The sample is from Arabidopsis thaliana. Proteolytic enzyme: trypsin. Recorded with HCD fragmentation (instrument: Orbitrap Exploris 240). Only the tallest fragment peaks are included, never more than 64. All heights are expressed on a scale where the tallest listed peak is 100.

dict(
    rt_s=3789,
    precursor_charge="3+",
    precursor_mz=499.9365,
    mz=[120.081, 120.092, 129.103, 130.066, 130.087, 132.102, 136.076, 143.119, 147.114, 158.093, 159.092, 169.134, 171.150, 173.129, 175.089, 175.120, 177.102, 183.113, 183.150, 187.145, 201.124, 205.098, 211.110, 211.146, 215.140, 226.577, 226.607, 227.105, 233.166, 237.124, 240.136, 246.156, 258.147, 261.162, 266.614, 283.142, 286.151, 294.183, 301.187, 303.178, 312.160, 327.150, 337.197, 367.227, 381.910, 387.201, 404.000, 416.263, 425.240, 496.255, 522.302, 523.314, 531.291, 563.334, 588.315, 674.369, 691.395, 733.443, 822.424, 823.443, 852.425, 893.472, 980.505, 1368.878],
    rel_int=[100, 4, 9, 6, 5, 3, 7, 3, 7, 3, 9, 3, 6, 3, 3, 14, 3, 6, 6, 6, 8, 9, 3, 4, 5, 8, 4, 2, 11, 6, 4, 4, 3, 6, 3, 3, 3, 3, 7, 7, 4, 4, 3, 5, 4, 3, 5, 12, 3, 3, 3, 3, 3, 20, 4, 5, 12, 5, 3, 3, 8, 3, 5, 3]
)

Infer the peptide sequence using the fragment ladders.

The uncharged mass of the precursor at m/z 499.9365 (3+) is 1496.788 Da.

y ladder (C-terminus first), start = water + proton (19.018):
y1 175.120: +156.102 = R
y2 303.178: +128.058 = Q
y3 416.263: +113.085 = L/I
y4 563.334: +147.071 = F
y5 691.395: +128.061 = Q
y6 822.424: +131.029 = M
y7 893.472: +71.048 = A
y8 980.505: +87.033 = S
MH+ minus the last y ion: 517.29 = residues left unassigned

The steps fix [517.29 Da]SAMQFLQR, where a mass stands for residues that they leave open. Any L could be I.

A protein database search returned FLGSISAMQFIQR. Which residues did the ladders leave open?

517.29 = FLGSI (calculated 517.290)
The whole peptide comes to 1496.781 Da, against 1496.788 measured.

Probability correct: 99%
Identified fragments: 175.120 [y1+], 303.178 [y2+], 416.263 [y3+], 563.334 [y4+], 691.395 [y5+], 822.424 [y6+], 893.472 [y7+], 980.505 [y8+], 261.162 [b2+], 158.093 [y1-NH3+], 286.151 [y2-NH3+], 674.369 [y5-NH3+], 387.201 [b4-H2O+], 233.166 [a2+], 173.129 [int. SI-CO], 183.113 [int. SI-H2O], 201.124 [int. SI], 240.136 [int. LGS-H2O], 258.147 [int. LGS], 120.081 [imm. F]